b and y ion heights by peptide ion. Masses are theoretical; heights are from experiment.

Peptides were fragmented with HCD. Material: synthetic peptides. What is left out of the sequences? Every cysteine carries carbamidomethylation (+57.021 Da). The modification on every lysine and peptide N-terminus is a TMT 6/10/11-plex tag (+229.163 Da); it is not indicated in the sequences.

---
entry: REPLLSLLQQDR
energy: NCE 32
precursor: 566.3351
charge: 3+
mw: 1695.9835
mass_to_charge: [175.119,193.639,258.161,273.635,290.146,306.687,330.177,363.229,386.271,386.719,418.204,419.771,430.235,463.287,515.314,519.829,543.319,546.263,576.371,591.846,640.400,659.347,704.430,725.451,761.943,772.431,838.535,859.463,925.567,972.547,1038.651,1085.631,1151.735,1182.684,1279.794]
int: [64,3,41,1,4,3,7,21,2,2,14,31,1,34,5,55,2,47,49,1,30,56,12,8,100,28,7,50,7,18,8,1,5,20,1]
ion: ["y1","b1(2+)","b2(2+)","y4(2+)","y2","b3(2+)","y5(2+)","b4(2+)","b1","y6(2+)","y3","b5(2+)","y7(2+)","b6(2+)","b2","b7(2+)","y9(2+)","y4","b8(2+)","y10(2+)","b9(2+)","y5","b10(2+)","b4","b11(2+)","y6","b5","y7","b6","y8","b7","y9","b8","y10","b9"]

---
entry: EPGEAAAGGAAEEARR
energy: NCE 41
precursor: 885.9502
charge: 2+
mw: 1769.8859
mass_to_charge: [175.119,331.220,359.213,402.257,456.266,494.252,513.287,531.300,565.289,642.330,658.321,706.847,713.367,731.379,784.404,798.894,855.441,859.438,912.462,916.460,969.484,987.497,1040.521,1058.534,1111.558,1129.571,1240.601,1369.643,1412.688,1596.781]
int: [73,81,100,10,3,1,5,6,3,20,1,30,14,1,12,8,9,2,3,3,4,3,4,2,5,3,3,2,6,3]
ion: ["y1","y2","b1","y3","b2","y10(2+)","b3","y4","y12(2+)","b4","y14(2+)","y15(2+)","b5","y6","b6","b15(2+)","b7","y8","b8","y9","b9","y10","b10","y11","b11","y12","b12","b13","y15","b15"]

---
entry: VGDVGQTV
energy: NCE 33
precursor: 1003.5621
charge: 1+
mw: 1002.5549
mass_to_charge: [219.134,329.239,386.260,501.287,600.355,657.377,785.435,886.483]
int: [1,25,8,100,23,17,25,10]
ion: ["y2","b1","b2","b3","b4","b5","b6","b7"]

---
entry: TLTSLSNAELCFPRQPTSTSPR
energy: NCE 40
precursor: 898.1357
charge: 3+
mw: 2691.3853
mass_to_charge: [175.119,272.172,331.218,359.204,444.302,460.251,545.350,547.283,563.802,632.382,637.336,745.384,745.466,773.893,832.498,838.415,873.442,946.541,1017.578,1074.529,1125.053,1126.596,1146.620,1181.595,1259.644]
int: [82,47,100,33,62,13,51,18,10,91,9,46,29,27,42,13,28,36,28,18,8,12,38,13,18]
ion: ["y1","y2","b1","y3","b2","y4","b3","y5","y10(2+)","b4","y11(2+)","y7","b5","y13(2+)","b6","y14(2+)","y8","b7","b8","y19(2+)","y20(2+)","y10","b9","y21(2+)","b21(2+)"]

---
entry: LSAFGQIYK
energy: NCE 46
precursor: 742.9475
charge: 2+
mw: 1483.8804
mass_to_charge: [343.254,376.276,430.286,501.323,539.339,648.392,652.423,705.413,780.482,833.472,837.503,946.556,984.572,1142.641]
int: [78,55,100,61,53,32,13,34,4,45,10,5,6,3]
ion: ["b1","y1","b2","b3","y2","b4","y3","b5","y4","b6","y5","b7","y6","y8"]

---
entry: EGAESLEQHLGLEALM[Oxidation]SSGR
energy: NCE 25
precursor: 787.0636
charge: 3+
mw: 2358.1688
mass_to_charge: [605.799,643.830,662.341,690.852,737.361,747.393,811.915,847.433,866.404,945.473,1036.509,1073.531,1149.593]
int: [100,17,83,33,17,33,33,17,17,33,83,33,33]
ion: ["b9(2+)","y12(2+)","b10(2+)","b11(2+)","y7","b12(2+)","b13(2+)","b14(2+)","y8","b7","y10","b8","y11"]

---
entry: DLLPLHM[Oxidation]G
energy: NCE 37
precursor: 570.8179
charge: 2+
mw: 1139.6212
mass_to_charge: [223.075,345.197,360.134,458.281,459.784,533.302,570.270,571.365,668.418,781.502,918.561]
int: [10,13,13,31,16,3,2,100,31,98,2]
ion: ["y2","b1","y3","b2","b6(2+)","b7(2+)","y5","b3","b4","b5","b6"]

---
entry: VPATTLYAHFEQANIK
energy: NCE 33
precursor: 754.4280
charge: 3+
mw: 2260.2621
mass_to_charge: [329.239,376.276,489.360,592.337,598.376,603.403,608.338,665.871,674.440,699.424,725.388,730.393,794.422,802.498,812.508,829.941,886.962,931.541,967.023,975.571,1046.608,1078.609,1215.668,1286.705]
int: [80,100,30,46,4,31,29,23,32,15,11,37,22,31,34,22,8,48,56,23,57,42,13,20]
ion: ["b1","y1","y2","b9(2+)","b4","y3","y8(2+)","b10(2+)","y4","b5","y10(2+)","b11(2+)","b12(2+)","y5","b6","b13(2+)","b14(2+)","y6","y15(2+)","b7","b8","y7","y8","y9"]